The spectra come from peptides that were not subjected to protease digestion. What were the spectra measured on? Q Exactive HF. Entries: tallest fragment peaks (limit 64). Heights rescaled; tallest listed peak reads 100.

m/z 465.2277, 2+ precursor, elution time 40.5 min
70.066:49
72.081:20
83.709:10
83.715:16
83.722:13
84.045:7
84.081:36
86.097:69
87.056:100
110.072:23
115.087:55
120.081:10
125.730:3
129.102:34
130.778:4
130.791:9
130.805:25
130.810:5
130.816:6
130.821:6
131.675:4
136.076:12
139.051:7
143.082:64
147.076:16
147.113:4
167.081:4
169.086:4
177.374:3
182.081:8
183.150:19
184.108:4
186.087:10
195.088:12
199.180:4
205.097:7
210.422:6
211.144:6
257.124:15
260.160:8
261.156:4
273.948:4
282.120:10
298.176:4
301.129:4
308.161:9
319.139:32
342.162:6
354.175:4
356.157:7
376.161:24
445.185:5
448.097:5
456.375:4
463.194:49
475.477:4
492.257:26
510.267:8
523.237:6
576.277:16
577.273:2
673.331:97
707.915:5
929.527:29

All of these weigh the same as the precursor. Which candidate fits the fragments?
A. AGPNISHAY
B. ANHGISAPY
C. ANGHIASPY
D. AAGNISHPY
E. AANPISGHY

E, sequence AANPISGHY.

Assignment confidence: confident, 99%
Fragment matches:
182.081: y1+
319.139: y2+
376.161: y3+
463.194: y4+
576.277: y5+
673.331: y6+
143.082: b2+
257.124: b3+
354.175: b4+
301.129: y2-H2O+
445.185: y4-H2O+
115.087: a2+
183.150: internal PI-CO
186.087: internal AN
195.088: internal GH
211.144: internal PI
282.120: internal SGH
298.176: internal PIS
492.257: internal PISGH
70.066: imm(P)
86.097: imm(L/I)
87.056: imm(N)
110.072: imm(H)
136.076: imm(Y)